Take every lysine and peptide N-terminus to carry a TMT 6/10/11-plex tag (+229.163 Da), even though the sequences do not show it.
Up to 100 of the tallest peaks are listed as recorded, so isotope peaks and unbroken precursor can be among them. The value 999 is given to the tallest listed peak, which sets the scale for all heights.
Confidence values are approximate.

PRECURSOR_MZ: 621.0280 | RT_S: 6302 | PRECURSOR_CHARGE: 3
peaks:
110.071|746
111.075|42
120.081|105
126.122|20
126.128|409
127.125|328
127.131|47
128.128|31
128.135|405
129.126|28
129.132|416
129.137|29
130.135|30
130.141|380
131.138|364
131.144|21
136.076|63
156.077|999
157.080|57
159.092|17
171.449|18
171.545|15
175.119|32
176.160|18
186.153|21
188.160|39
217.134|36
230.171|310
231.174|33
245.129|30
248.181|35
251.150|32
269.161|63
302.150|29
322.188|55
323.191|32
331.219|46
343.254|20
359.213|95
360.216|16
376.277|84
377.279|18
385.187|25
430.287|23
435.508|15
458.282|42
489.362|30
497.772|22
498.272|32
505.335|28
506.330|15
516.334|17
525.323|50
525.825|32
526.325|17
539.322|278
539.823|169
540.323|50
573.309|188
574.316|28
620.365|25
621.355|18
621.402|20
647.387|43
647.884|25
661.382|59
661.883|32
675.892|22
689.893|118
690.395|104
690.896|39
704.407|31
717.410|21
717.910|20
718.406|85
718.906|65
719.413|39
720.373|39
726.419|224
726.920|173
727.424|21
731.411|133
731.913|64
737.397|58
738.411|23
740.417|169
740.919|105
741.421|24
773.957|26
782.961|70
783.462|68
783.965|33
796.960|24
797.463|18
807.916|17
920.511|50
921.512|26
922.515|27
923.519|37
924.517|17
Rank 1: EVDFKPFGTLLH
Estimated probability: 0.99
Modified residues: only the fixed ones
Chemical formula: C83[13C]8H139N17[15N]2O22
Error: +3.8 ppm
Explained intensity: 78%
Backbone bonds with an ion: 10 of 11
Protein: Histone acetyltransferase type B catalytic subunit (HAT1, O14929)
Protein positions: 133-144
Species: Homo sapiens
Specificity: one end was not made by the enzyme
Peaks accounted for:
| m/z | ion |
|---|---|
| 156.077 | y1+ |
| 269.161 | y2+ |
| 359.213 | b1+ |
| 458.282 | b2+ |
| 573.309 | b3+ |
| 720.373 | b4+ |
| 539.322 | b5++ |
| 661.382 | b7++ |
| 689.893 | b8++ |
| 740.417 | b9++ |
| 796.960 | b10++ |
| 251.150 | y2-H2O+ |
| 731.411 | b9-H2O++ |
| 331.219 | a1+ |
| 430.287 | a2+ |
| 217.134 | int(PF-CO) |
| 245.129 | int(PF) |
| 302.150 | int(PFG) |
| 505.335 | int(FK) |
| 620.365 | int(DFK) |
| 717.410 | int(DFKP) |
| 110.071 | imm. H |
| 120.081 | imm. F |
| 230.171 | tag ion |
| 126.122 | reporter ion |
| 126.128 | reporter ion |
| 127.125 | reporter ion |
| 127.131 | reporter ion |
| 128.128 | reporter ion |
| 128.135 | reporter ion |
| 129.126 | reporter ion |
| 129.132 | reporter ion |
| 129.137 | reporter ion |
| 130.135 | reporter ion |
| 130.141 | reporter ion |
| 131.138 | reporter ion |
| 131.144 | reporter ion |
| 111.075 | imm. H isotope |
| 157.080 | y1+ isotope |
| 231.174 | tag ion isotope |
| 360.216 | b1+ isotope |
| 539.823 | b5++ isotope |
| 540.323 | b5++ 2nd isotope |
| 574.316 | b3+ isotope |
| 661.883 | b7++ isotope |
| 690.395 | b8++ isotope |
| 690.896 | b8++ 2nd isotope |
| 731.913 | b9-H2O++ isotope |
| 740.919 | b9++ isotope |
| 741.421 | b9++ 2nd isotope |
| 797.463 | b10++ isotope |

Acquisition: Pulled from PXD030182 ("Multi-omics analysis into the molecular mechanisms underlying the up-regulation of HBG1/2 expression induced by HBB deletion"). The sample derives from Homo sapiens. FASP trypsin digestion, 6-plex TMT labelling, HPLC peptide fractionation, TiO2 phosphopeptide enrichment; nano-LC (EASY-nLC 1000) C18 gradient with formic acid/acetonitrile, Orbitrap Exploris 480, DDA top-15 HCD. Experimental condition: strain: HUDEP2; material: cells; mixed conditions: wild type and HBB knockout. The protease used was trypsin. Tandem mass spectra were obtained by HCD.